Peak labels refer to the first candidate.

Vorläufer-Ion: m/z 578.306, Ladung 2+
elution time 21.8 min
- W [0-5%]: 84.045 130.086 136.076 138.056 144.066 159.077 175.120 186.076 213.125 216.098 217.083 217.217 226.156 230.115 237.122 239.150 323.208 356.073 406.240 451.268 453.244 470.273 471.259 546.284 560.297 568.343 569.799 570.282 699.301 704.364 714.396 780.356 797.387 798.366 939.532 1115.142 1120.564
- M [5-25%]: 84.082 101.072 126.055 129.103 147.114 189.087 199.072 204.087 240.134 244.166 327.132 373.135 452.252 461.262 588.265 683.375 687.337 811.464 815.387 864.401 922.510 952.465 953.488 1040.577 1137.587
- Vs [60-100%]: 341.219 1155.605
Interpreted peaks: y1 +K at 147.11, y2 +P at 244.17, y3 +P at 341.22, y5 +VQ at 568.34, y6 +D at 683.38, y7 +K at 811.46, y7(2+) at 406.24, y8 +Q at 939.53, y8(2+) at 470.27, y9 +T at 1040.58, b2 +DT at 217.08, b5 +QKD at 588.27, b6 +V at 687.34, b7 +Q at 815.39, y1-H2O at 129.10, y1-NH3 at 130.09, y2-H2O at 226.16, y3-H2O at 323.21, y4-H2O at 451.27, y4-NH3 at 452.25, y8-NH3 at 922.51, y8-H2O(2+) at 461.26, b2-H2O at 199.07, b3-H2O at 327.13, b7-H2O at 797.39, b7-NH3 at 798.37, a2 at 189.09, parent-NH3(2+) at 569.80, parent at 1155.61, int. TQ at 230.12, int. QKDV at 471.26, imm(Q-NH3) at 84.05, imm(K-NH3) at 84.08, imm(Q) at 101.07
Candidate sequences:
* DTQKDVQPPK [99%]
Monoisotopic mass: 1154.5932 Da; Explained intensity: 76%; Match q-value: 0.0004; Observed mass: 1154.597 Da

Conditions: The sample under study is from Homo sapiens. The sample: extract: MHC class I immunoprecipitated peptides. Take into account that no protease digestion was applied to these peptides. The mass spectrometer was orbitrap.